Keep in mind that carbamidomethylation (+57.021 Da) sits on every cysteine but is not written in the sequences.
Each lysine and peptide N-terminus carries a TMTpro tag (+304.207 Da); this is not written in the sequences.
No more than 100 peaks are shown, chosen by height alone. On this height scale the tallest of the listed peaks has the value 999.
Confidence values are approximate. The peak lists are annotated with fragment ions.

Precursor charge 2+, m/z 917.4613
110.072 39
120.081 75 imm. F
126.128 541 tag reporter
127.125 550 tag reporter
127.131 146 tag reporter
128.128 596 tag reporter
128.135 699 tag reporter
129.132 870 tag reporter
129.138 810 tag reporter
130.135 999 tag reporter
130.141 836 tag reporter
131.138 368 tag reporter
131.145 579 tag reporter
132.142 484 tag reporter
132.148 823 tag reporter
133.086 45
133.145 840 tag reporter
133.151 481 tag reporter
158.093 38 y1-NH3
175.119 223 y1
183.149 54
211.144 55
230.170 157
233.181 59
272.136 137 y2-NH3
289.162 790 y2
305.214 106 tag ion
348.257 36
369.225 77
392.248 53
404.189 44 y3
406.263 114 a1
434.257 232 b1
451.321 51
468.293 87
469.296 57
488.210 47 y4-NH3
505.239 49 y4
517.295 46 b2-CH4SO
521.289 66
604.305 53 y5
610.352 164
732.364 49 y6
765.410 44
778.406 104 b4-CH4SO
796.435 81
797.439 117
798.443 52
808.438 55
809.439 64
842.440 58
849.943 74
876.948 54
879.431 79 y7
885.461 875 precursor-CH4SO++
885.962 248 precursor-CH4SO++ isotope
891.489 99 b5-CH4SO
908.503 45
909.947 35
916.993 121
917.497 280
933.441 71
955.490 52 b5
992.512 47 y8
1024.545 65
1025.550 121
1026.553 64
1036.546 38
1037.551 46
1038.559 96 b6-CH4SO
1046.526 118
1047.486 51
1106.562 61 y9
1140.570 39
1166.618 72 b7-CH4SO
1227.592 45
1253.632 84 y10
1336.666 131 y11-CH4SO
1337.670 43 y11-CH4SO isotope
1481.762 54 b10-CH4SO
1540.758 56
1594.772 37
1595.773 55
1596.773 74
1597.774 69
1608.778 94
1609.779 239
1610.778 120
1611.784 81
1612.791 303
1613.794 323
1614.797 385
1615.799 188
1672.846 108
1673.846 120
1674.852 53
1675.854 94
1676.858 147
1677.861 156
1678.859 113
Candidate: EM[Oxidation]FNLFQVTDNR (0.99)
Formula: C74[13C]7H125N19[15N]2O25S; Calculated mass: 1832.9052 Da; Precursor error: +1.6 ppm; Explained intensity: 71%; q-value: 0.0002; Source protein: Death-inducer obliterator 1 (DIDO1, Q9BTC0); Species: Homo sapiens

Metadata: Sample details: organism: Homo sapiens; influenza A virus; strain: A549; material: cells; fraction: F14. The digest was prepared with trypsin. Fragmentation type: HCD.